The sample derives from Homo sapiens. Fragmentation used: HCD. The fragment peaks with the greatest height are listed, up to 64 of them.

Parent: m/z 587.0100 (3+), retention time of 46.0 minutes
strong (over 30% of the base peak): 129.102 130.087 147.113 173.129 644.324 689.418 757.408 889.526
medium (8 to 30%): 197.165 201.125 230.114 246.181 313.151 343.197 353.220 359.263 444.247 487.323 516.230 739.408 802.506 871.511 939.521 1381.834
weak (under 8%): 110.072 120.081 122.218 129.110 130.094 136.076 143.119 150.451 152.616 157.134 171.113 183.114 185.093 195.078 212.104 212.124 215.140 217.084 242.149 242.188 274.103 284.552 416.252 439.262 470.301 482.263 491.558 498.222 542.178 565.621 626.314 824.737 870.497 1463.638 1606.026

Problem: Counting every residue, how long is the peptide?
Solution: It has 16 residues.

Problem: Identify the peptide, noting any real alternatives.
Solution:
* KIESEGLLSLTTQLVK 0.99

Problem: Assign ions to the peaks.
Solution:
| m/z | ion |
|---|---|
| 147.113 | y1 |
| 246.181 | y2 |
| 359.263 | y3 |
| 487.323 | y4 |
| 689.418 | y6 |
| 802.506 | y7 |
| 889.526 | y8 |
| 242.188 | b2 |
| 644.324 | b6 |
| 757.408 | b7 |
| 870.497 | b8 |
| 129.102 | y1-H2O |
| 130.087 | y1-NH3 |
| 470.301 | y4-NH3 |
| 353.220 | b3-H2O |
| 626.314 | b6-H2O |
| 939.521 | b9-H2O |
| 143.119 | GL-CO internal |
| 171.113 | GL internal |
| 173.129 | LS-CO internal |
| 183.114 | LS-H2O internal |
| 201.125 | LS internal |
| 212.104 | TQ-H2O internal |
| 215.140 | LT internal |
| 217.084 | ES internal |
| 230.114 | TQ internal |
| 242.149 | QL internal |
| 274.103 | SEG internal |
| 343.197 | TQL internal |
| 444.247 | LTTQ internal |